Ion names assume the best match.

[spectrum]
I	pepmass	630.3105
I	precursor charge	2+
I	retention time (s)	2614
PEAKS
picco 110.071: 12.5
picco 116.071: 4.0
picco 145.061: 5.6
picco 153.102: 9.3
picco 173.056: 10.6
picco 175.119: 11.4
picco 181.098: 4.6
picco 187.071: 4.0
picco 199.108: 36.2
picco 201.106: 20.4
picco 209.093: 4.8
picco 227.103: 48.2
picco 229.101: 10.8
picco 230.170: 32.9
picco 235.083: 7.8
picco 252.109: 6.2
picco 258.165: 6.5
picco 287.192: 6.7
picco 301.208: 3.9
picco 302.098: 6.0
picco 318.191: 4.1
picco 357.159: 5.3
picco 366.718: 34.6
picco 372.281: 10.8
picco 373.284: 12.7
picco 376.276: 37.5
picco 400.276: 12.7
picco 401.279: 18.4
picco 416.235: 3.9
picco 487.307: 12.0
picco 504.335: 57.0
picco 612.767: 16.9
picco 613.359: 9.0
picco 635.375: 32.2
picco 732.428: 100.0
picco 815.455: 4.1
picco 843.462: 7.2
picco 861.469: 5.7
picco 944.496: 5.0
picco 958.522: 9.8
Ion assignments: [(145.061, "a(2)"), (173.056, "b(2)"), (187.071, "internal GE"), (199.108, "internal EP-CO"), (201.106, "internal PM-CO"), (209.093, "internal EP-H2O"), (227.103, "internal EP"), (229.101, "internal PM"), (230.170, "cleaved tag"), (302.098, "b(3)"), (357.159, "internal PMQ"), (366.718, "y(4)²⁺"), (376.276, "y(1)"), (487.307, "y(2)-NH3"), (504.335, "y(2)"), (635.375, "y(3)"), (732.428, "y(4)"), (843.462, "y(5)-H2O"), (861.469, "y(5)"), (958.522, "y(6)")]
Best candidate: DGEPEPMQK[+229.1629]
Match confidence: firm, 99%
Modified residues: a TMT 6/10/11-plex tag on K9
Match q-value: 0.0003
Organism: Homo sapiens
Residues whose order the peaks leave open: D1-G2

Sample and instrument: The sample is from Homo sapiens. Digestion was done with trypsin. The peptide ions were fragmented by HCD.